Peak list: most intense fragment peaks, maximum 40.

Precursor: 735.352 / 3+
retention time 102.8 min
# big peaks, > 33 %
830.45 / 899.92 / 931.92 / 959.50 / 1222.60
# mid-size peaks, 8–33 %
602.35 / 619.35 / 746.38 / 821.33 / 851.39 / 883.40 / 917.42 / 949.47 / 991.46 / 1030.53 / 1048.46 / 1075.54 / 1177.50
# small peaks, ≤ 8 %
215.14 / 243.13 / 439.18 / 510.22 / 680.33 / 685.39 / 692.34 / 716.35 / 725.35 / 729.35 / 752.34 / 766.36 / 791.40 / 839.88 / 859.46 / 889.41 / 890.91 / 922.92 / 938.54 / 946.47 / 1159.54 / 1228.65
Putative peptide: EIVPSM[+15.9949]DGHFDTIQELNSR - very strong, 99%
Mods: oxidation on M6; Bond coverage: 11 of 18; Neutral mass: 2203.034 Da
Assigned peaks: {"y16-CH4SO^2": 899.92, "y10": 1222.60, "y16^2": 931.92, "y9": 1075.54, "y6": 746.38, "y15-CH4SO^2": 851.39, "y15^2": 883.40, "a2": 215.14, "y14^2": 839.88, "y18^3": 692.34, "y7": 859.46, "precursor-H2O^3": 729.35, "y16-H2O^2": 922.92, "b2": 243.13, "y11^2": 680.33, "y13^2": 766.36}
Looks chimeric with: NREDAPSFLEGGLGDDETER [z=3] - y7 821.33, y10 1048.46, b10 1159.54, y11 1177.50

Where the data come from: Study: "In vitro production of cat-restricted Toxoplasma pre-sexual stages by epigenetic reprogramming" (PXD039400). The study covers Homo sapiens and Toxoplasma gondii RH. Sample conditions: strain: RH AP2XII-1 mAID / AP2XI-2 mAID; material: infected human foreskin fibroblast cells; genotype: AP2XII-1 and AP2XI-2 conditional double knockdown (auxin-inducible degron); treatment: indole-3-acetic acid (AP2 depletion); time: 48 h; medium: DMEM with 10% fetal bovine serum. The protease used was trypsin. The instrument in this experiment was Q Exactive HF.